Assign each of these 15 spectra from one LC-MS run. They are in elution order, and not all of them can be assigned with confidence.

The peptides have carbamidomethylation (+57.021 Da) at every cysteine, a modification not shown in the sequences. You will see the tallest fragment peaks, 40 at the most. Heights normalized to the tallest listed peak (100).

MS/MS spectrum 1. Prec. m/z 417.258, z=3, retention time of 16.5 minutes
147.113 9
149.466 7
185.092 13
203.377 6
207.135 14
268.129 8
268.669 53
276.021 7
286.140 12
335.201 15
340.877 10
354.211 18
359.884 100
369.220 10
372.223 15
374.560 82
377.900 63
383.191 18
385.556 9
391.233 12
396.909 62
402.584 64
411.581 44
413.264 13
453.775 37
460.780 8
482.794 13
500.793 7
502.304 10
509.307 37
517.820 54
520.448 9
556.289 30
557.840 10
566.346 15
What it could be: unknown
Observed mass: 1248.752 Da

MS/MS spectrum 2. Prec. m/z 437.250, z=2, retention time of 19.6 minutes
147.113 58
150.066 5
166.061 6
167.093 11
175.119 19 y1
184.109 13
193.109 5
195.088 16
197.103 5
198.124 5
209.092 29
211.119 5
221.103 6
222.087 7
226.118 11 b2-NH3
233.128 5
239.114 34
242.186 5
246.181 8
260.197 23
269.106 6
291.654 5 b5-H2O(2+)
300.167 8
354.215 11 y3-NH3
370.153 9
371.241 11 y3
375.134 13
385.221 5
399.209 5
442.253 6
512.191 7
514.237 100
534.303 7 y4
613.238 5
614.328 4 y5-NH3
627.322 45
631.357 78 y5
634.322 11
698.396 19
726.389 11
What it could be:
#1 NKPYPVR | 85%
#2 another sequence or form | 15%
Mods: none; Elemental formula: C40H64N12O10; Observed mass: 872.485 Da

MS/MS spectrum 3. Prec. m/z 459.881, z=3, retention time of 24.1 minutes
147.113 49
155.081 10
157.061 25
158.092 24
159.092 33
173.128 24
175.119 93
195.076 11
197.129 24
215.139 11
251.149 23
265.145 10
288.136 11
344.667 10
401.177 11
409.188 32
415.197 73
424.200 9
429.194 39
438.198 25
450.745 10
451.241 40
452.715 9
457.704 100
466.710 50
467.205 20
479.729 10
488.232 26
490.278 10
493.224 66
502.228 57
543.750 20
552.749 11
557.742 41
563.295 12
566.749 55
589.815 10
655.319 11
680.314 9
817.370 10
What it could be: not identified
Observed mass: 1376.621 Da

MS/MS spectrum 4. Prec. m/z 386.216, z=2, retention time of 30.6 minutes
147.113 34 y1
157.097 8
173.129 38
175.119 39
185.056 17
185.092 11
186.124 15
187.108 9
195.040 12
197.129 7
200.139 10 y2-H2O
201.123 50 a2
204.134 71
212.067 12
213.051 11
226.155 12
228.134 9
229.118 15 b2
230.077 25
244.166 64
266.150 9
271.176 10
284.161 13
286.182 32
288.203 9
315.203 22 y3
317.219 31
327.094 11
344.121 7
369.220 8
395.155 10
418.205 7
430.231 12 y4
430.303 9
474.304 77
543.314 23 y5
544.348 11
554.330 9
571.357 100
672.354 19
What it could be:
#1 EVIDPAK | 45%
#2 VEEVAPK | 25%
#3 another sequence or form | 30%
More than one sequence is compatible with the scan.
Observed mass: 770.417 Da
Likely interfering peptide: DNNLLGK [z=2] - y2 204.134, b2 230.077, y3 317.219, b3 344.121, y4 430.303, y5 544.348

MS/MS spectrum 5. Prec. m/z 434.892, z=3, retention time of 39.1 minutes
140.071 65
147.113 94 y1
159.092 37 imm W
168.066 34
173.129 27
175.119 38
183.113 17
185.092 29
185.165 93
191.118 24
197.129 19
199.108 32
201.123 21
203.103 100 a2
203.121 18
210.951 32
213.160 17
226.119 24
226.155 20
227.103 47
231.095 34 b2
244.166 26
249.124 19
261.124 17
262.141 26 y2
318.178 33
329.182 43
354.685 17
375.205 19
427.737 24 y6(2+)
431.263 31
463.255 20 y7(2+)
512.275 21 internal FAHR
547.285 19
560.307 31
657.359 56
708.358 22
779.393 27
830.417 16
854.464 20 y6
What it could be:
#1 TEFAHRIWDK | 65%
#2 another sequence or form | 35%
Observed mass: 1301.654 Da
Likely interfering peptide: VIPELNGK [z=2] - b2 213.160, y3 318.178, y4 431.263, y5 560.307, y6 657.359

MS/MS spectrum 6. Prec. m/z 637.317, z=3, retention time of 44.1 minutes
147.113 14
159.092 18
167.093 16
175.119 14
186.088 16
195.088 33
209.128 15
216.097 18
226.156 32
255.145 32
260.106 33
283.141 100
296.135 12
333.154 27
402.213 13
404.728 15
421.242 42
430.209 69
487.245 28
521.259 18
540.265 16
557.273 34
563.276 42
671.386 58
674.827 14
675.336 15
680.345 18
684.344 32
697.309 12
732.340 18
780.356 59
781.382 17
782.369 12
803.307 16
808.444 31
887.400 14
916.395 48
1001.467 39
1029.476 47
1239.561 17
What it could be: no reliable match
Observed mass: 1908.929 Da

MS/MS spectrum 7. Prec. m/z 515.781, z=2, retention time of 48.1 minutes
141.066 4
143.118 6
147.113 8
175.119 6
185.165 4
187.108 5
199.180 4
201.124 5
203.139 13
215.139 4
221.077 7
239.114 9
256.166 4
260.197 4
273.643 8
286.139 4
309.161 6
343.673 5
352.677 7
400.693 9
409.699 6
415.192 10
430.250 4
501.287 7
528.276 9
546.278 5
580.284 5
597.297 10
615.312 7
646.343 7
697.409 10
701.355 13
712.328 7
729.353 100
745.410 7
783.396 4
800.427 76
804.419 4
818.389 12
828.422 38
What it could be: no peptide assigned
Observed mass: 1029.547 Da

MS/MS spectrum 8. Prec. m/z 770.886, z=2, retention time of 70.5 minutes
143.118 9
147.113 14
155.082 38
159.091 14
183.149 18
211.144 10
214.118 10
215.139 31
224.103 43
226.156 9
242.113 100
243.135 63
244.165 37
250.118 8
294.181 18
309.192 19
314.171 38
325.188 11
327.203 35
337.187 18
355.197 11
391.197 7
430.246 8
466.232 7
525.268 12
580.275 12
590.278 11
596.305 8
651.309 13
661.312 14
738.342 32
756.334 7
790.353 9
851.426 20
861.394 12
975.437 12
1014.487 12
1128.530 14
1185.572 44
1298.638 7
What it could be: none found
Observed mass: 1539.757 Da
A peptide near this m/z would explain some peaks: PGSLPLNAEACWPK [z=2] - y1 147.113, b2 155.082, b3 242.113, y2 244.165, b4 355.197, y3 430.246, y4 590.278, y5 661.312, y6 790.353, y7 861.394, y8 975.437, y10 1185.572

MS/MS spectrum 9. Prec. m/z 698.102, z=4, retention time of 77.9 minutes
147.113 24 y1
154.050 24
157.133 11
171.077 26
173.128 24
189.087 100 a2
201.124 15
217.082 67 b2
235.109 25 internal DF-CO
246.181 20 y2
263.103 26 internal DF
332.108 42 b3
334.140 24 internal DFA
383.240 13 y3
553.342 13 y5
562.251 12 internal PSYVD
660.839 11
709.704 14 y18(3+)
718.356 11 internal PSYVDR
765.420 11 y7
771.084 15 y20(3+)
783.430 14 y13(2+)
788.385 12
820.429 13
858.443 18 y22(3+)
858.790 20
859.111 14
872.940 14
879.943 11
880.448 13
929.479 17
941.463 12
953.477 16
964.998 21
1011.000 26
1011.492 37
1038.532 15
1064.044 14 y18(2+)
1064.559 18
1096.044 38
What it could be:
#1 SEDFALPSYVDRRDYPLPDVAHVK | 90%
Mods: none; Elemental formula: C126H189N33O39; Observed mass: 2788.379 Da

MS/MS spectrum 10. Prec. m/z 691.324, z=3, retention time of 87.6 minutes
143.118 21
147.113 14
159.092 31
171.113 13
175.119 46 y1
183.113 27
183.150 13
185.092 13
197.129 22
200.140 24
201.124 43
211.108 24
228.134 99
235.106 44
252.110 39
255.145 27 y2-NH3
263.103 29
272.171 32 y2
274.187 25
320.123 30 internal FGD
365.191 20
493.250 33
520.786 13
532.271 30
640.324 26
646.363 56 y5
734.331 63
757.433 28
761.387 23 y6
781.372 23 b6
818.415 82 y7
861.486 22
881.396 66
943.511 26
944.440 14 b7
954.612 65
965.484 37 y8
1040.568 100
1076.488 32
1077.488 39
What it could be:
#1 ICHQIEYYFGDFNLPR | 90%
Mods: only the fixed ones; Elemental formula: C96H134N24O26S; Observed mass: 2070.950 Da

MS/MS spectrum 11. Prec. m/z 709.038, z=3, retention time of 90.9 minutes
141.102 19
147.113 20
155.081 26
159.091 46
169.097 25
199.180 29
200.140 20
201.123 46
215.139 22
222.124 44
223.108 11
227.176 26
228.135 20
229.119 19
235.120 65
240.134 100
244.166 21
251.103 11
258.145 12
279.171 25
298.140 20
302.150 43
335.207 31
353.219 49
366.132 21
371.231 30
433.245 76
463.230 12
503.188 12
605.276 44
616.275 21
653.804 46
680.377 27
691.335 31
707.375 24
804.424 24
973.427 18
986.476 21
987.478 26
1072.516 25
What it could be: not identified
Observed mass: 2124.092 Da

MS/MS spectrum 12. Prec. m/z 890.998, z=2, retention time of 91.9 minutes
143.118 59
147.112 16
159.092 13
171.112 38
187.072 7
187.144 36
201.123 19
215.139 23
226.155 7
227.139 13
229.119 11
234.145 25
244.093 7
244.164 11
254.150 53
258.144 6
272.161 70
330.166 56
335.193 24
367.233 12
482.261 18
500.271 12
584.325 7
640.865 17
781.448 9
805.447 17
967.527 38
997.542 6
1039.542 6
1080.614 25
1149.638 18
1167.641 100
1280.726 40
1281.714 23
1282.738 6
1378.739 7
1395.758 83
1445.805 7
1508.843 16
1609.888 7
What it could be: unidentified
Observed mass: 1779.981 Da

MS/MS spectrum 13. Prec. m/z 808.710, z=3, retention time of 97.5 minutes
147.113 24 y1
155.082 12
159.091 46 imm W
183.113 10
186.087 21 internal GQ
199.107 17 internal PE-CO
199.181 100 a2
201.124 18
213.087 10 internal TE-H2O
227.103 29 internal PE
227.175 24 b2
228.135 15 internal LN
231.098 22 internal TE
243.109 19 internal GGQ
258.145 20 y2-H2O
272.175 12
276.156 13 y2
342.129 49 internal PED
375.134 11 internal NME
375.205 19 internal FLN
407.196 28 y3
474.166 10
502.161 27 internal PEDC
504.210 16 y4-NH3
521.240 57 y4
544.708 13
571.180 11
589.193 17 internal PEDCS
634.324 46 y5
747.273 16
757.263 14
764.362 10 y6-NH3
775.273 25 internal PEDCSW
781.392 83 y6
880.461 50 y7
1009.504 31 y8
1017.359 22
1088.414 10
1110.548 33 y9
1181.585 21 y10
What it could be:
#1 IIPEDCSWGGQATEVFLNMEK | 99%
Mods: only the fixed ones; Elemental formula: C106H162N26O35S2; Observed mass: 2423.108 Da

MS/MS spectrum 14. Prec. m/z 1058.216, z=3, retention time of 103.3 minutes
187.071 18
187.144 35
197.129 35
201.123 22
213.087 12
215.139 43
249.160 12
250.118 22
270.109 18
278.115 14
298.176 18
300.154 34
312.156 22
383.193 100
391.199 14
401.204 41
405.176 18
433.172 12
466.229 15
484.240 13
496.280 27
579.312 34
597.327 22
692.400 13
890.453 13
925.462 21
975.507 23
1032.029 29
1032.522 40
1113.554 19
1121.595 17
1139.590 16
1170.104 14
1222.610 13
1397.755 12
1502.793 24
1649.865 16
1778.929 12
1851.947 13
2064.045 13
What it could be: not identified
Observed mass: 3171.626 Da

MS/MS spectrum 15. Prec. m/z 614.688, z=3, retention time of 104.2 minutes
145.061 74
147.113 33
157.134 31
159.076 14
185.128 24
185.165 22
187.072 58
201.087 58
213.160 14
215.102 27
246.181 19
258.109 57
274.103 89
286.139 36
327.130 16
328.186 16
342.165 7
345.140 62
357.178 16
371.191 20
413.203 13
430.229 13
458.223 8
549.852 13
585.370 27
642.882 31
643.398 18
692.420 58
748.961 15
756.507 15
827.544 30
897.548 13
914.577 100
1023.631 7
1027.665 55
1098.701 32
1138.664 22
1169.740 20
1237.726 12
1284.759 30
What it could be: no reliable match
Observed mass: 1841.042 Da
A peptide near this m/z would explain some peaks: SGEAIVDAALSALRQLVK [z=3] - b2 145.061, y1 147.113, y2 246.181, b3 274.103, b4 345.140, b5 458.223, y6 756.507, y7 827.544, y8 914.577, y9 1027.665, y10 1098.701, y11 1169.740, y12 1284.759

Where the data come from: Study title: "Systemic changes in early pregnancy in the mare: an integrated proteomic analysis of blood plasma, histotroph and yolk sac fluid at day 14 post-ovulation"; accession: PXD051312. The sample material stems from Equus caballus. The peptides result from digestion with trypsin. Fragmented using HCD.